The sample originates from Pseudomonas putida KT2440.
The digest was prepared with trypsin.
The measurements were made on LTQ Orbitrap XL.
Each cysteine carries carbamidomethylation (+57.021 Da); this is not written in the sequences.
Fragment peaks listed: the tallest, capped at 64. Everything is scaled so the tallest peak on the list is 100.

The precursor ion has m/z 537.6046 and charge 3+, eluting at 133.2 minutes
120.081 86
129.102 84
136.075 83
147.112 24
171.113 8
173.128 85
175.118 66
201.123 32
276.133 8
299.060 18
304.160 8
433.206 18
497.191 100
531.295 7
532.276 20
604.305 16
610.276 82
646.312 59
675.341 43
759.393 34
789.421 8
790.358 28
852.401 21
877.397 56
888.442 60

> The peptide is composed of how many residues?
It has 13 residues.

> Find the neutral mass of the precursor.
That works out to 1609.792 Da: (m/z − 1.00728) × 3.

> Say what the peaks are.
y1 (175.12), y2 (304.16), y3 (433.21), b4 (497.19), y4 (532.28), b5 (610.28), y5 (646.31), y6 (759.39), b7 (852.40), y7 (888.44)

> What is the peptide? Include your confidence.
  HMNNILEINVEER (secure)

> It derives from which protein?
D-2-hydroxyglutarate dehydrogenase (ydiJ, Q88EH0), residues 105 to 117.

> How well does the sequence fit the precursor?
m/z (calc) = 537.6034; error = +2.3 ppm.

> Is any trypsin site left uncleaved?
None were missed.

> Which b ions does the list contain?
b4, b5 and b7.